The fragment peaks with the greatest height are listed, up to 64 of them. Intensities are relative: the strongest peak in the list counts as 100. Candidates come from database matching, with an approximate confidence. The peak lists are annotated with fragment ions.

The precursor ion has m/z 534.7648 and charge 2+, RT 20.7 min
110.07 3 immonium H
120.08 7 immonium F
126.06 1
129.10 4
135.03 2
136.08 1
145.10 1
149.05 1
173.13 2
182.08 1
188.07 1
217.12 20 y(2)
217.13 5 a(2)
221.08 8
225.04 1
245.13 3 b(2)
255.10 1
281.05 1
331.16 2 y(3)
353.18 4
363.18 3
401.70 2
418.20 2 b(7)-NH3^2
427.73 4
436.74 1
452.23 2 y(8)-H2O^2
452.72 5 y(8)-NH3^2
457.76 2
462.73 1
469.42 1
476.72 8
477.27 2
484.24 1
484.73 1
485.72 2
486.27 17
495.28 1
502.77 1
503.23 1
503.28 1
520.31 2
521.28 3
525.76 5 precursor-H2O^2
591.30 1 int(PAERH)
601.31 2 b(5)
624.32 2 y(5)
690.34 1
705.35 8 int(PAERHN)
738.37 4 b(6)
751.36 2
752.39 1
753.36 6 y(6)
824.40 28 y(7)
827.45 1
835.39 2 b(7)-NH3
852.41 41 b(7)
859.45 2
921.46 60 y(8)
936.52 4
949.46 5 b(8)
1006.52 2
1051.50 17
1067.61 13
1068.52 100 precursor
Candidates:
1) FPAERHNPT | 99%
Mods: none; Elemental formula: C47H69N15O14; Mass error: +0.2 ppm; Intensity explained: 70%; Bond coverage: 8 of 8; Protein's organism: Homo sapiens; Observed mass: 1067.515 Da

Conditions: Species: Homo sapiens. Experimental condition: material: primary tumor tissue (colon); clinical group: colorectal adenocarcinoma; extract: HLA class I peptides (W6/32 immunoprecipitation). Was there a digestion step? No, the peptides were measured without protease treatment. Spectrometer: Orbitrap Ascend.